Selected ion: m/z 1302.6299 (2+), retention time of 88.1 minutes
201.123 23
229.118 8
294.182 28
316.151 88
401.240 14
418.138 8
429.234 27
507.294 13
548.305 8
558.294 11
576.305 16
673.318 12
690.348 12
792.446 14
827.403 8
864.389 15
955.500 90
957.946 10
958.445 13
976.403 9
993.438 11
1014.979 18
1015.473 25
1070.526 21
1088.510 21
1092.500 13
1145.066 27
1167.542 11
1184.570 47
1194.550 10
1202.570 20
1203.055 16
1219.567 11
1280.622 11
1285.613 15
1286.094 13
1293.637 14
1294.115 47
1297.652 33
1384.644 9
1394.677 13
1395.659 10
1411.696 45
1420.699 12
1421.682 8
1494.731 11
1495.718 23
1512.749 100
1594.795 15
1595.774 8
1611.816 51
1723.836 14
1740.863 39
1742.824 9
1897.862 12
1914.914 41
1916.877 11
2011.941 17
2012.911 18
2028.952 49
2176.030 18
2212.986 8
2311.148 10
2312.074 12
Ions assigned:
* 201.123 = b2+
* 229.118 = int(LD)
* 294.182 = y2+
* 316.151 = b3+
* 401.240 = a4+
* 418.138 = int(NC[Propionamide]E)
* 429.234 = b4+
* 507.294 = y4+
* 558.294 = b5-H2O+
* 576.305 = b5+
* 673.318 = b6-NH3+
* 690.348 = b6+
* 792.446 = y6+
* 864.389 = b7+
* 955.500 = y7+
* 957.946 = y15++
* 958.445 = y15++ M+1
* 976.403 = b8-NH3+
* 993.438 = b8+
* 1014.979 = y16++
* 1015.473 = y16++ M+1
* 1070.526 = y8+
* 1088.510 = y17++
* 1092.500 = b9+
* 1145.066 = y18++
* 1167.542 = y9-NH3+
* 1184.570 = y9+
* 1202.570 = y19++
* 1280.622 = y10-NH3+
* 1293.637 = precursor-H2O++
* 1294.115 = precursor-NH3++
* 1297.652 = y10+
* 1394.677 = y11-NH3+
* 1411.696 = y11+
* 1420.699 = b12+
* 1494.731 = y12-H2O+
* 1495.718 = y12-NH3+
* 1512.749 = y12+
* 1594.795 = y13-NH3+
* 1611.816 = y13+
* 1723.836 = y14-NH3+
* 1740.863 = y14+
* 1897.862 = y15-NH3+
* 1914.914 = y15+
* 2011.941 = y16-NH3+
* 2028.952 = y16+
* 2176.030 = y17+
Leading candidate: SLDLFNC[Propionamide]EVTNLNDYRENVFK, 0.90
Modifications: propionamide on C7
Molecular formula: C114H174N30O38S
Cleavages seen: 16 of 20
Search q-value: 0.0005
Taxon: Homo sapiens

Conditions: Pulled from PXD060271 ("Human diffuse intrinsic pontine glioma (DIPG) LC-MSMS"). The sample derives from Homo sapiens. The protein sample was treated with trypsin for digestion. Acquisition: HCD on Q Exactive HF.